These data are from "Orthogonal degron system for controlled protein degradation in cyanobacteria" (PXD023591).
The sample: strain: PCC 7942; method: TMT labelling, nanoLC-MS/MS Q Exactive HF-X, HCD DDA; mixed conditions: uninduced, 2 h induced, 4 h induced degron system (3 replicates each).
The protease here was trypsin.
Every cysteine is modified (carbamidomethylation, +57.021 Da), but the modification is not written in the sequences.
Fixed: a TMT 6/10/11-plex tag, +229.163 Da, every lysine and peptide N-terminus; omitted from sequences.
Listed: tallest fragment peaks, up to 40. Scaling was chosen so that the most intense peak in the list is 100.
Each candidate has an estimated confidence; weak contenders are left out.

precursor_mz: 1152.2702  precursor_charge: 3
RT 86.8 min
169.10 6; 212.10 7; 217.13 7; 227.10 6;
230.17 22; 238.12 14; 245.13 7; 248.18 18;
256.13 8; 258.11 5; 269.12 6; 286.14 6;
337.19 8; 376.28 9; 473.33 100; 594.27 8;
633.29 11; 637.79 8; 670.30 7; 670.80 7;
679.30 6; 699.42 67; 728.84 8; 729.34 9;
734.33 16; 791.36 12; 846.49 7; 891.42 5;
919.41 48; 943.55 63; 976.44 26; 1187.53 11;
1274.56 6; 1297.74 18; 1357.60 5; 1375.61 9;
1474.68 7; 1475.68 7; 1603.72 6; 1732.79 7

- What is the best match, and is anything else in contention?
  {"DCQTGQGPNSTVEGAVITLPASVPFPEPK": "99%"}

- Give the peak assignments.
  int. PA 169.10
int. PN 212.10
int. PF-CO 217.13
int. PE 227.10
cleaved tag 230.17
int. PAS-H2O 238.12
int. PF 245.13
int. PAS 256.13
int. EGA 258.11
int. GPN 269.12
int. VEG 286.14
y1 376.28
y2 473.33
b3 633.29
y4 699.42
b4 734.33
b5 791.36
y5 846.49
a6 891.42
b6 919.41
y6 943.55
b7 976.44
b9 1187.53
b10 1274.56
y10 1297.74
b11-H2O 1357.60
b11 1375.61
b12 1474.68
b12 M+1 1475.68
b13 1603.72

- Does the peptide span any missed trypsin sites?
  Zero missed sites.